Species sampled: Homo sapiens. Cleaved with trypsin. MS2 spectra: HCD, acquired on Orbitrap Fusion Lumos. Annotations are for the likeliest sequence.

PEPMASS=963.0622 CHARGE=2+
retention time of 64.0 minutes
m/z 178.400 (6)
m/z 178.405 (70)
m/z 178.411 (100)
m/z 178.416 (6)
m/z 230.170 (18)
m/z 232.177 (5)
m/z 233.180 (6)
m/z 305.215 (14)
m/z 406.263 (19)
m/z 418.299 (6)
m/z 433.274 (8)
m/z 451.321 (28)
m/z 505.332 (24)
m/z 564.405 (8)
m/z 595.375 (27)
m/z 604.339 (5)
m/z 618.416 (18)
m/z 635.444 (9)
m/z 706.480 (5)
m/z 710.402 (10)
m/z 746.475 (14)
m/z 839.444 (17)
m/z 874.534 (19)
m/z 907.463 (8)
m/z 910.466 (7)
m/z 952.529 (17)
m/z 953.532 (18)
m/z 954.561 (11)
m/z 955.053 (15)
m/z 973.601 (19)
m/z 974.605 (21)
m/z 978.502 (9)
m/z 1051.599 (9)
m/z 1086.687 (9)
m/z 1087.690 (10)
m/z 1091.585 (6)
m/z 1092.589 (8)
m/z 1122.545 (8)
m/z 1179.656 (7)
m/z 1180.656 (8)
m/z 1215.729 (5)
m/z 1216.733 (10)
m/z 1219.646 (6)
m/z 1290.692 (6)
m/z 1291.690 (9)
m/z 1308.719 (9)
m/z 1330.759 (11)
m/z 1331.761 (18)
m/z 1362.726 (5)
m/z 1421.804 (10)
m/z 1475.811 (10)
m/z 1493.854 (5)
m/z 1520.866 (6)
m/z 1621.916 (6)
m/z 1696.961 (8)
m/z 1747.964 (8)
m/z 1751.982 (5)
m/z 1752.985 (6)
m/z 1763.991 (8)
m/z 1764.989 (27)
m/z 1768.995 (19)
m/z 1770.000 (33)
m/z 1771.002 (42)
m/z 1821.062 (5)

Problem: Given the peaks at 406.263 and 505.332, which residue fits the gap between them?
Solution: Spacing 99.069 -> valine (V), residue mass 99.068.

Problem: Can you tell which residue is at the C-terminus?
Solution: Lysine, i.e. K.

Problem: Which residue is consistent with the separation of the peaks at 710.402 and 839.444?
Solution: Observed 129.042, residue mass 129.043, matched to glutamate (E).

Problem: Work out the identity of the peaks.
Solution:
451.321 → y1+
595.375 → y3+
505.332 → b2+
974.605 → b6+ isotope
406.263 → b1+
874.534 → b5+
973.601 → b6+
953.532 → y6+ isotope
618.416 → b3+
839.444 → y5+
952.529 → y6+
746.475 → b4+
305.215 → intact tag
954.561 → parent-NH3++
1330.759 → b9+
1087.690 → b7+ isotope
710.402 → y4+
1051.599 → y7+
1086.687 → b7+
1180.656 → y8+ isotope
1179.656 → y8+
1290.692 → y9-NH3+
1215.729 → b8+

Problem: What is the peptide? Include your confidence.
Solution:
* [TMTpro]-TVLQQVIEDGSK[TMTpro]	0.99

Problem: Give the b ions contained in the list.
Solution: b1, b2, b3, b4, b5, b6, b7, b8 and b9.

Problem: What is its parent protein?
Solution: Probable arginine--tRNA ligase, mitochondrial (RARS2, Q5T160), residues 100 to 111.